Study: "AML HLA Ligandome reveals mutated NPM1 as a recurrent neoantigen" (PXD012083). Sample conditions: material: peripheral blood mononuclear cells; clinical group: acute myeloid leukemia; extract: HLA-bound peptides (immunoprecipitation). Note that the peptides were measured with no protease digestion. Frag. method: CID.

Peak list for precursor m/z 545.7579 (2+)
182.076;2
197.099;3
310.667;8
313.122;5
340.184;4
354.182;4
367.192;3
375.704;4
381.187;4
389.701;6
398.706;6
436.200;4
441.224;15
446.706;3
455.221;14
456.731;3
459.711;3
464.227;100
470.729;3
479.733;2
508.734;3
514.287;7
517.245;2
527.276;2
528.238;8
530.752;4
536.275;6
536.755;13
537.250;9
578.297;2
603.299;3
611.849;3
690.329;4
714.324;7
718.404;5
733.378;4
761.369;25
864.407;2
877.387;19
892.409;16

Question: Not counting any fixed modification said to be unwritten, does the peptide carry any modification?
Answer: No modification to report.

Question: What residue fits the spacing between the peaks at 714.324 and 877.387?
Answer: Between the peaks lies a gap of 163.063, matching tyrosine (Y), for which the residue mass is 163.063.

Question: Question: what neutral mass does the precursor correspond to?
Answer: 1089.501 Da; that is (m/z − 1.00728) times 2.

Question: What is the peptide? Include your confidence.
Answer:
* GRYSRSAMY, high

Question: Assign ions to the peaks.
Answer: {"b5++": 310.667, "y2": 313.122, "b6++": 354.182, "b7-NH3++": 381.187, "b7++": 389.701, "b8-NH3++": 446.706, "b8++": 455.221, "b4": 464.227, "y8-NH3++": 508.734, "y8++": 517.245, "prec-H2O++": 536.755, "prec-NH3++": 537.250, "b5-NH3": 603.299, "b6-NH3": 690.329, "y6": 714.324, "b7-NH3": 761.369, "y7": 877.387, "b8-NH3": 892.409}

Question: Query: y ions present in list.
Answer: y2, y6, y7 and y8.

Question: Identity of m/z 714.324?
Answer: m/z 714.324, ion y6, the last 6 residues (SRSAMY), charge 1+.